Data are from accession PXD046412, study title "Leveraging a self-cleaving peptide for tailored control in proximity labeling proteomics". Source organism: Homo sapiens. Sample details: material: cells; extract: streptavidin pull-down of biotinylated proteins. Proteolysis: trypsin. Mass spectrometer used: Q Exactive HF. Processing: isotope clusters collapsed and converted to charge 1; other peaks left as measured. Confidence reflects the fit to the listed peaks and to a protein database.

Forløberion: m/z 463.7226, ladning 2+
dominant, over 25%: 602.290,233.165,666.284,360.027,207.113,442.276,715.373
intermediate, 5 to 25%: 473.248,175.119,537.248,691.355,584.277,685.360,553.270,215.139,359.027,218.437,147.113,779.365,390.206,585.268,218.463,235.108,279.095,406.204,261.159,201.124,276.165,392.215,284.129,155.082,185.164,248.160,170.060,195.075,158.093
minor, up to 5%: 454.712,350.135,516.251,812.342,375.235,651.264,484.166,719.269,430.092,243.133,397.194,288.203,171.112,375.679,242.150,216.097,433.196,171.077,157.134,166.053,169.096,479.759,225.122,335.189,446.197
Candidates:
#1 FLEM(ox)NTR, very high, 99%
Elemental formula: C39H63N11O13S
Precursor error: -2.3 ppm
Bond coverage: 5 of 6
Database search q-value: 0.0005
Species: Homo sapiens
Neutral mass: 925.431 Da
Order taken from the database: M4-N5
Peak assignments:
| m/z | ion |
|---|---|
| 158.093 | y1-NH3+ |
| 175.119 | y1+ |
| 233.165 | a2+ |
| 261.159 | b2+ |
| 276.165 | y2+ |
| 390.206 | b3+ |
| 454.712 | precursor-H2O++ |
| 602.290 | y5-CH4SO+ |
| 666.284 | y5+ |
| 715.373 | y6-CH4SO+ |
| 779.365 | y6+ |